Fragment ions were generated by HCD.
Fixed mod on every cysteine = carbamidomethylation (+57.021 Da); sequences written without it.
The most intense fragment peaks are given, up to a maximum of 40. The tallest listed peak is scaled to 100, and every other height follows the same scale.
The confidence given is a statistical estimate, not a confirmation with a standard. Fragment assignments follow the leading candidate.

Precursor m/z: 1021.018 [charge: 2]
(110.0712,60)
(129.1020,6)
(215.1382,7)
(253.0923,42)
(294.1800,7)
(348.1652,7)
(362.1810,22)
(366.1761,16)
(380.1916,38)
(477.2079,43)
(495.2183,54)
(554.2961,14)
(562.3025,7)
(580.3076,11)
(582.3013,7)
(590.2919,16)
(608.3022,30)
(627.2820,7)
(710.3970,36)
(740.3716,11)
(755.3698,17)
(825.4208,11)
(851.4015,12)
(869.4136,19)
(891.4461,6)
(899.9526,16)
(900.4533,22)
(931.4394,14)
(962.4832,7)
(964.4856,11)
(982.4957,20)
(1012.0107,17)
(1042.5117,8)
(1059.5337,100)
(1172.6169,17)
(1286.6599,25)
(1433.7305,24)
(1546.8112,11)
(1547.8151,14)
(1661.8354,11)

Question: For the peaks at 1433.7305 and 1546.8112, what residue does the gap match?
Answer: Observed 113.0807, residue mass 113.0841, matched to leucine or isoleucine (L/I).

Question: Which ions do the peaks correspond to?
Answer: 110.0712 is H immonium, 129.1020 is y(1)-H2O, 215.1382 is a(2), 253.0923 is int HD, 294.1800 is y(2), 362.1810 is b(3)-H2O, 366.1761 is int LHD, 380.1916 is b(3), 477.2079 is b(4)-H2O, 495.2183 is b(4), 554.2961 is y(4), 580.3076 is a(5), 590.2919 is b(5)-H2O, 608.3022 is b(5), 710.3970 is y(5), 755.3698 is b(6), 825.4208 is y(6), 851.4015 is b(7)-H2O, 869.4136 is b(7), 891.4461 is y(14)-NH3++, 899.9526 is y(14)++, 900.4533 is y(14)++ iso1, 962.4832 is y(7), 964.4856 is b(8)-H2O, 982.4957 is b(8), 1012.0107 is prec-H2O++, 1042.5117 is y(8)-NH3, 1059.5337 is y(8), 1172.6169 is y(9), 1286.6599 is y(10), 1433.7305 is y(11), 1546.8112 is y(12), 1547.8151 is y(12) iso1, 1661.8354 is y(13)

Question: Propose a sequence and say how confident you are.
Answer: ELHDLFNLPHDRPYFK (very strong, 99%)

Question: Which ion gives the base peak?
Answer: The ion observed at m/z 1059.5337 is y(8). It represents the last 8 residues (PHDRPYFK), charge 1+.

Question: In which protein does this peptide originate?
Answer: Ufm1-specific protease 2 (UFSP2, Q9NUQ7), residues 229 to 244.